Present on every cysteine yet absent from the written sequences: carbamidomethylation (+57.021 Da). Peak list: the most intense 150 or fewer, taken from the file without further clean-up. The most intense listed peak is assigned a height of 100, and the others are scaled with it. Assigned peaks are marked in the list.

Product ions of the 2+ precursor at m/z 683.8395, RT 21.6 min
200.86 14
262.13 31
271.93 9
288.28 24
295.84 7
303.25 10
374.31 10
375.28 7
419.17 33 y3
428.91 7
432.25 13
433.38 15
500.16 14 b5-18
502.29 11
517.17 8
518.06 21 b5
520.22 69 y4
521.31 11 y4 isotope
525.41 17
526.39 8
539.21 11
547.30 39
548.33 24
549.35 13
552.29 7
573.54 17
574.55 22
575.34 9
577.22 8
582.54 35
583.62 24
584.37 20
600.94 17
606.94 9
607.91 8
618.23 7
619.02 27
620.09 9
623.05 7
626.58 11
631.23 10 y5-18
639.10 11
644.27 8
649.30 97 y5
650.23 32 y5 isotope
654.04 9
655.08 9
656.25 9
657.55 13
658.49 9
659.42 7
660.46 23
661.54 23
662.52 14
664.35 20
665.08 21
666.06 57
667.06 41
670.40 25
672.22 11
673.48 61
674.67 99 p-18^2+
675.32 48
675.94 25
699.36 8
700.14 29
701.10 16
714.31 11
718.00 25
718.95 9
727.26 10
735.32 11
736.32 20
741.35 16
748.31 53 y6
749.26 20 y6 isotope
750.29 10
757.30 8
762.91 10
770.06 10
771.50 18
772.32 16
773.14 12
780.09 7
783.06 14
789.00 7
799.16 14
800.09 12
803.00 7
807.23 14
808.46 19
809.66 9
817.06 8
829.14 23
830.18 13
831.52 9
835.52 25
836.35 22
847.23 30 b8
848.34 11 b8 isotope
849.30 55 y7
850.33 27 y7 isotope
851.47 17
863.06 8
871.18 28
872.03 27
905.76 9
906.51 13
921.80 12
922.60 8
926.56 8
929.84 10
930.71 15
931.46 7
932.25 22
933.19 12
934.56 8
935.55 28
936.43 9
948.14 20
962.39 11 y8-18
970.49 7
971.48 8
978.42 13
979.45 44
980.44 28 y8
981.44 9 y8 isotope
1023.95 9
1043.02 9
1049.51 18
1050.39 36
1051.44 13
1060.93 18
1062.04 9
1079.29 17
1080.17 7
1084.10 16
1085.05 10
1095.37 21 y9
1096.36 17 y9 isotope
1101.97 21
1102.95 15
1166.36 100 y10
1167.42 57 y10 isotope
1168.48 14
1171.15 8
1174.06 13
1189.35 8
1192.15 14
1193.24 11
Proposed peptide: TVADMTVETMLR (prob. 0.99)
Formula: C56H99N15O20S2 | Monoisotopic mass: 1365.6632 Da | Precursor error: +0.9 ppm | Intensity explained: 29% | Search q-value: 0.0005 | Neutral mass: 1365.664 Da

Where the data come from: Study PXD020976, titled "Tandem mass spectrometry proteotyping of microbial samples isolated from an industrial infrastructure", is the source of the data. Cell pellets lysed in LDS buffer with bead-beating, short SDS-PAGE migration, in-gel trypsin digestion, nanoLC C18 gradient, LTQ-Orbitrap XL MS/MS. enzyme=trypsin. Low-resolution MS/MS; allow 0.5 m/z on fragment masses.